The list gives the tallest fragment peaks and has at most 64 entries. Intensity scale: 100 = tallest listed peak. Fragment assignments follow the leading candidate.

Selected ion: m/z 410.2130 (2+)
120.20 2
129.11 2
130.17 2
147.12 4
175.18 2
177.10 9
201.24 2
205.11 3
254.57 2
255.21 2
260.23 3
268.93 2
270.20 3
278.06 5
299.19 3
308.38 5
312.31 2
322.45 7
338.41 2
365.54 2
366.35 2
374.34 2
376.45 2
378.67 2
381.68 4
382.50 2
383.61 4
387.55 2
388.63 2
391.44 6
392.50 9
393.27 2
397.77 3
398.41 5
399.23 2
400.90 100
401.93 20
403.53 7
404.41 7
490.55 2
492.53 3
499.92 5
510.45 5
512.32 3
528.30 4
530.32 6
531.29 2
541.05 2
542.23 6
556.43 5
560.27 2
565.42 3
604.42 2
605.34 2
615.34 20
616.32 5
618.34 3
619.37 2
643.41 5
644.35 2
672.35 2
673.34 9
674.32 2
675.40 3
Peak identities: y1 +K at 147.12, y4 +HIM at 528.30, y5 +S at 615.34, b2 +GF at 205.11, b5 +SHI at 542.23, b6 +M at 673.34, y1-18 at 129.11, a2 at 177.10, precursor-18^2 at 400.90, Imm-F at 120.20, y5 iso1 at 616.32, b6 iso1 at 674.32
Possible identities:
* GFSHIMK [confident, 99%]
PTMs: none; Cleavages seen: 4 of 6; Order not fixed by the main ion series: G1-F2, H4-I5

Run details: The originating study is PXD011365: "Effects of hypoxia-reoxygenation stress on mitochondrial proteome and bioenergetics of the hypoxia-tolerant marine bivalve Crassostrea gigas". Organism(s): Magallana gigas. The sample: material: gill mitochondria; extract: phosphoprotein-enriched mitochondrial proteins. Proteins were digested with trypsin. Fragments were measured at unit resolution, so match them within 0.5 m/z.